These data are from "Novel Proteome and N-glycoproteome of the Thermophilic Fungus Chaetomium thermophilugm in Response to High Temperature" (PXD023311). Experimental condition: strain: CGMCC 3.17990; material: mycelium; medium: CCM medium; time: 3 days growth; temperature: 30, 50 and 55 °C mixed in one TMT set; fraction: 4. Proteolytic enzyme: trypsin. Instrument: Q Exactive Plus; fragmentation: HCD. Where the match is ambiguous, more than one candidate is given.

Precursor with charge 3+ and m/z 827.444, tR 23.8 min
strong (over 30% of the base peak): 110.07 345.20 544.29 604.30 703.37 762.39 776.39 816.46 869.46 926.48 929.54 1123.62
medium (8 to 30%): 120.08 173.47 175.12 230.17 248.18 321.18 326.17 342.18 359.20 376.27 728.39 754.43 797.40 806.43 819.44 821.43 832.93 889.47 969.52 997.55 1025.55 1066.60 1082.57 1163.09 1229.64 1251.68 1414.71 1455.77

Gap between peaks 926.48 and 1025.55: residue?
Taking the difference yields 99.07, in agreement with valine (V), residue mass 99.07.

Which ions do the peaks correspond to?
110.07: imm(H); 120.08: imm(F); 175.12: y1; 230.17: intact tag; 326.17: internal PID; 342.18: y3-17; 345.20: b1; 359.20: y3; 544.29: b4; 604.30: y6; 703.37: y7; 728.39: y14^2; 754.43: b6; 776.39: b14^2; 806.43: y16^2; 816.46: y8; 821.43: prec-18^3; 832.93: b15^2; 869.46: b7; 889.47: b16^2; 926.48: b8; 929.54: y9; 997.55: a9; 1025.55: b9; 1066.60: y10; 1082.57: b10; 1123.62: y11; 1229.64: b11; 1251.68: y12; 1414.71: b13; 1455.77: y14

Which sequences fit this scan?
[TMT6plex]-N[Deamidated]AGAPIDGVGFQGHLIVGSTPSR (0.99)

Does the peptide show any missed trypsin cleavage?
None.

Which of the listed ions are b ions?
b1, b4, b6, b7, b8, b9, b10, b11, b13, b14, b15 and b16.